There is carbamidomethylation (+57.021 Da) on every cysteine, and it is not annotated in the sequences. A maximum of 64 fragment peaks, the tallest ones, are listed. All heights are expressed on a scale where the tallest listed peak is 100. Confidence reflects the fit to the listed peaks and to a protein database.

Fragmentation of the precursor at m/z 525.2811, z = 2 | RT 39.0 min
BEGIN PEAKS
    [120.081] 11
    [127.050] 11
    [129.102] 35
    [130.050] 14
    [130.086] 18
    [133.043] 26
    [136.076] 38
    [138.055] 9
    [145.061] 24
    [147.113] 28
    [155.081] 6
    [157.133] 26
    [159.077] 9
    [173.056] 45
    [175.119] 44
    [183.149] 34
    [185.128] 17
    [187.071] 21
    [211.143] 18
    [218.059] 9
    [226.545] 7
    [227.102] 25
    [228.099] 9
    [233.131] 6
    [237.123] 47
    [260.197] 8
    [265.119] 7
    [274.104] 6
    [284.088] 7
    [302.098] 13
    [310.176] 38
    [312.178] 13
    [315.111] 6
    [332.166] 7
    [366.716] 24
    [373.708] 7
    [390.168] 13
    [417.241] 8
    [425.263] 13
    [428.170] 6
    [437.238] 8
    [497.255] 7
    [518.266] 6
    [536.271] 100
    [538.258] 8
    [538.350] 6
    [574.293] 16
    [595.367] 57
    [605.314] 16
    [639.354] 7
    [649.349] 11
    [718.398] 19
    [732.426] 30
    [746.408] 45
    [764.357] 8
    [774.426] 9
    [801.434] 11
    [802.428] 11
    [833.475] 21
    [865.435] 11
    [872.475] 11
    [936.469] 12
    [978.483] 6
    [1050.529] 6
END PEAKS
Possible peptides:
  IAM[Oxidation]ISEEIK (confidence 0.90)
Elemental formula: C45H80N10O16S | Theoretical neutral mass: 1048.5474 Da | Bonds covered: 6 of 8 | Protein's organism: Fervidobacterium pennivorans | Measured neutral mass: 1048.548 Da | Order not shown by the fragments: S5-E7
Labelled peaks:
BEGIN PEAKS
    [120.081] 11 "unknown"
    [127.050] 11 "unknown"
    [129.102] 35 "y1-H2O"
    [130.050] 14 "unknown"
    [130.086] 18 "y1-NH3"
    [133.043] 26 "unknown"
    [136.076] 38 "unknown"
    [138.055] 9 "unknown"
    [145.061] 24 "unknown"
    [147.113] 28 "y1"
    [155.081] 6 "unknown"
    [157.133] 26 "a2"
    [159.077] 9 "unknown"
    [173.056] 45 "unknown"
    [175.119] 44 "unknown"
    [183.149] 34 "unknown"
    [185.128] 17 "b2"
    [187.071] 21 "unknown"
    [211.143] 18 "unknown"
    [218.059] 9 "unknown"
    [226.545] 7 "unknown"
    [227.102] 25 "unknown"
    [228.099] 9 "unknown"
    [233.131] 6 "unknown"
    [237.123] 47 "unknown"
    [260.197] 8 "y2"
    [265.119] 7 "unknown"
    [274.104] 6 "unknown"
    [284.088] 7 "unknown"
    [302.098] 13 "unknown"
    [310.176] 38 "unknown"
    [312.178] 13 "unknown"
    [315.111] 6 "unknown"
    [332.166] 7 "b3"
    [366.716] 24 "unknown"
    [373.708] 7 "unknown"
    [390.168] 13 "unknown"
    [417.241] 8 "unknown"
    [425.263] 13 "unknown"
    [428.170] 6 "unknown"
    [437.238] 8 "unknown"
    [497.255] 7 "unknown"
    [518.266] 6 "unknown"
    [536.271] 100 "unknown"
    [538.258] 8 "unknown"
    [538.350] 6 "unknown"
    [574.293] 16 "unknown"
    [595.367] 57 "unknown"
    [605.314] 16 "y5"
    [639.354] 7 "unknown"
    [649.349] 11 "unknown"
    [718.398] 19 "y6"
    [732.426] 30 "unknown"
    [746.408] 45 "unknown"
    [764.357] 8 "unknown"
    [774.426] 9 "unknown"
    [801.434] 11 "y7-CH4SO"
    [802.428] 11 "unknown"
    [833.475] 21 "unknown"
    [865.435] 11 "y7"
    [872.475] 11 "y8-CH4SO"
    [936.469] 12 "y8"
    [978.483] 6 "unknown"
    [1050.529] 6 "unknown"
END PEAKS

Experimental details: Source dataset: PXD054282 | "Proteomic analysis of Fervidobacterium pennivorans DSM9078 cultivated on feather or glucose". Species sampled: Fervidobacterium pennivorans DSM 9078. Recorded for this sample: strain: DSM 9078; genome: CP003260. Digestion: trypsin. Data acquired on Orbitrap Exploris 480.